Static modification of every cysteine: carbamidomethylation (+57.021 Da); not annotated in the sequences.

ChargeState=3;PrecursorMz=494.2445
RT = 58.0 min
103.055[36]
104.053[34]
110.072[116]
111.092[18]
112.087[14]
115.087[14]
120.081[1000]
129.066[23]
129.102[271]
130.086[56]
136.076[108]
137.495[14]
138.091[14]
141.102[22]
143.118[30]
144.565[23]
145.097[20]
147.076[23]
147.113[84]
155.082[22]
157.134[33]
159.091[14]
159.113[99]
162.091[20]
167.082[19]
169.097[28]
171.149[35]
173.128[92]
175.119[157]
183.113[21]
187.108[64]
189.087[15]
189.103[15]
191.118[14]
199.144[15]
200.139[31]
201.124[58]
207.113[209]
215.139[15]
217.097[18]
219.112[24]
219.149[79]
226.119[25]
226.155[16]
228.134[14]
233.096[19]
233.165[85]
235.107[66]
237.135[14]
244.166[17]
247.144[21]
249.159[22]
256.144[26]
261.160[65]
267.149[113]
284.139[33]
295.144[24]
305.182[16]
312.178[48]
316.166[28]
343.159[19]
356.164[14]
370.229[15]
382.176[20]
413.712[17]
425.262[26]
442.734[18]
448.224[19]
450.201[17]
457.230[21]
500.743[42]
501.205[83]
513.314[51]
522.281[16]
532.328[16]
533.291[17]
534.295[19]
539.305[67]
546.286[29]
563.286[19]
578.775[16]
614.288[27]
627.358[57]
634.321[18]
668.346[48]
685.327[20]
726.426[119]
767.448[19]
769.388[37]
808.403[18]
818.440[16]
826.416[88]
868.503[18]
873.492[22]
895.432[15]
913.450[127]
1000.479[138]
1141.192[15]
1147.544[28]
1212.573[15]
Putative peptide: VSFFSSGTENLHR [0.99]
Precursor error: +0.7 ppm; Explained intensity: 54%; Backbone bonds with an ion: 11 of 12; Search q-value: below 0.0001; Protein match: 2-oxoglutarate and iron dependent oxygenase domain containing 3 (ogfod3, E6ZGI8); Location: 274-286; Protein's organism: Dicentrarchus labrax; Measured neutral mass: 1479.712 Da
What each peak is:
m/z 110.072: imm(H)
m/z 112.087: imm(R-NH3)
m/z 120.081: imm(F)
m/z 159.113: a2
m/z 169.097: b2-H2O
m/z 175.119: y1
m/z 187.108: b2
m/z 200.139: internal-NL-CO
m/z 207.113: internal-SF-CO
m/z 217.097: internal-SF-H2O
m/z 228.134: internal-NL
m/z 235.107: internal-SF
m/z 267.149: internal-FF-CO
m/z 295.144: internal-FF
m/z 312.178: y2
m/z 316.166: b3-H2O
m/z 382.176: internal-SFF
m/z 413.712: y7++
m/z 425.262: y3
m/z 448.224: y8-H2O++
m/z 457.230: y8++
m/z 500.743: y9++
m/z 522.281: y4-NH3
m/z 539.305: y4
m/z 668.346: y5
m/z 769.388: y6
m/z 808.403: y7-H2O
m/z 826.416: y7
m/z 895.432: y8-H2O
m/z 913.450: y8
m/z 1000.479: y9
m/z 1147.544: y10

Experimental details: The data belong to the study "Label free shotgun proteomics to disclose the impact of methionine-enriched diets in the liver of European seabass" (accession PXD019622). The sample originates from Dicentrarchus labrax. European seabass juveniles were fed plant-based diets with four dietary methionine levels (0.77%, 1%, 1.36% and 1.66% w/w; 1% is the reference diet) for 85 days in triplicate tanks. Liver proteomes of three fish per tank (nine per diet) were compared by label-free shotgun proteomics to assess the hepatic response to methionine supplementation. Sample details: material: liver; time: 85 days of feeding. Proteins were digested with trypsin. Measured on Q Exactive.